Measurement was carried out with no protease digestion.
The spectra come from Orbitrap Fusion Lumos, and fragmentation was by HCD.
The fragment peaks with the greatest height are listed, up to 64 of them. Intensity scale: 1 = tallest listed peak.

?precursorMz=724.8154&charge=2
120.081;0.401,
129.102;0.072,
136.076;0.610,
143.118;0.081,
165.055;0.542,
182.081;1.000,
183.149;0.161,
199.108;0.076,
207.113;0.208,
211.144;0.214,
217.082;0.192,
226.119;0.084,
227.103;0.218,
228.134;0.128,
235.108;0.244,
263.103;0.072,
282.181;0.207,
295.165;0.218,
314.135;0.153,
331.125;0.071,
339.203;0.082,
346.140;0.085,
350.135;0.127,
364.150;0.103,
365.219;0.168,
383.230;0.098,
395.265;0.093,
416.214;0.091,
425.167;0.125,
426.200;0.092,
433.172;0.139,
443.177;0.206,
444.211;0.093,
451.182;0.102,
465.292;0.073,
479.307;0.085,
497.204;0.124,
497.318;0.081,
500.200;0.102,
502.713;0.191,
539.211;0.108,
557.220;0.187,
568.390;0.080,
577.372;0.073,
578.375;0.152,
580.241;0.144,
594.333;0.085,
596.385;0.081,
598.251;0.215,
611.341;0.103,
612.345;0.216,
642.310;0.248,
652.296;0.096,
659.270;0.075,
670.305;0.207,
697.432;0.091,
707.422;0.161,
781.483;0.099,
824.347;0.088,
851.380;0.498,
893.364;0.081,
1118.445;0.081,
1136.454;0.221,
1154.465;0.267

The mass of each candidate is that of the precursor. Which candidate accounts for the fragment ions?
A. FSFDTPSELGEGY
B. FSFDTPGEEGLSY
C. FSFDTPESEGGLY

C

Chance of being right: 99%
Marked peaks:
- 182.081: y1+
- 295.165: y2+
- 851.380: y8+
- 235.108: b2+
- 497.204: b4+
- 598.251: b5+
- 824.347: b7+
- 1154.465: b11+
- 580.241: b5-H2O+
- 893.364: b8-H2O+
- 1136.454: b11-H2O+
- 207.113: a2+
- 228.134: int GGL
- 314.135: int DTP
- 331.125: int SEGG
- 346.140: int FDT-H2O
- 350.135: int SFD
- 364.150: int FDT
- 443.177: int DTPE
- 451.182: int SFDT
- 500.200: int PESEG
- 557.220: int PESEGG
- 120.081: immonium F
- 136.076: immonium Y